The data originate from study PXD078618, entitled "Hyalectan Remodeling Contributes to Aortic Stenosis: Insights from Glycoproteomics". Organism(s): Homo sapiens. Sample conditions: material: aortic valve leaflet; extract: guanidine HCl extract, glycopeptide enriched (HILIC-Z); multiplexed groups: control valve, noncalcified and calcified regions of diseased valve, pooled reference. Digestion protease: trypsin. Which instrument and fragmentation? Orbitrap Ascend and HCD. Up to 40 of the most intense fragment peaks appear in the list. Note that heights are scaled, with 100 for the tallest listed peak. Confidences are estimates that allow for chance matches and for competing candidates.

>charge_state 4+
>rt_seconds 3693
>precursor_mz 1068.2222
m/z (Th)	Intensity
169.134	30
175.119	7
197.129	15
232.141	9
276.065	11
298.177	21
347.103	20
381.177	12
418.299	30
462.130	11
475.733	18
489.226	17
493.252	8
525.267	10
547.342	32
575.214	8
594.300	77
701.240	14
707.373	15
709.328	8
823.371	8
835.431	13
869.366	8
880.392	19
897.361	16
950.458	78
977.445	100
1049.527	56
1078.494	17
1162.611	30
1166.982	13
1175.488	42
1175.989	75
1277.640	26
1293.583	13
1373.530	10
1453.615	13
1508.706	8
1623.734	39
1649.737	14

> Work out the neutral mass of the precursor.
The calculation (m/z − 1.00728) × 4 returns 4268.860 Da.

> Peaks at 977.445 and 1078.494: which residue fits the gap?
Spacing 101.049 -> threonine (T), residue mass 101.048.

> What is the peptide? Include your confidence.
[TMTpro]-IEC[Carbamidomethyl]QDVLDC[Carbamidomethyl]ADPVTPPGEC[Carbamidomethyl]C[Carbamidomethyl]PVC[Carbamidomethyl]SQTPGGGN[Deamidated]TNFGR - 0.99

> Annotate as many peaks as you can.
175.12 (y1), 232.14 (y2), 493.25 (y4), 594.30 (y5), 709.33 (y6), 823.37 (y8), 880.39 (y9), 977.45 (y10), 489.23 (y10^2+), 1078.49 (y11), 1293.58 (y13), 1453.62 (y14), 1649.74 (y16), 1175.49 (y22^2+), 418.30 (b1), 547.34 (b2), 707.37 (b3), 835.43 (b4), 950.46 (b5), 1049.53 (b6), 1162.61 (b7), 1277.64 (b8), 1508.71 (b10), 1623.73 (b11), 1166.98 (y22-NH3^2+), 169.13 (internal PV-CO), 197.13 (internal PV), 276.07 (internal DC[Carbamidomethyl]), 298.18 (internal PVT), 347.10 (internal DC[Carbamidomethyl]A), 381.18 (internal PPGE), 462.13 (internal DC[Carbamidomethyl]AD), 701.24 (internal PPGEC[Carbamidomethyl]C[Carbamidomethyl]), 1175.99 (y22^2+ 13C)

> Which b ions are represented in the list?
b1, b2, b3, b4, b5, b6, b7, b8, b10 and b11.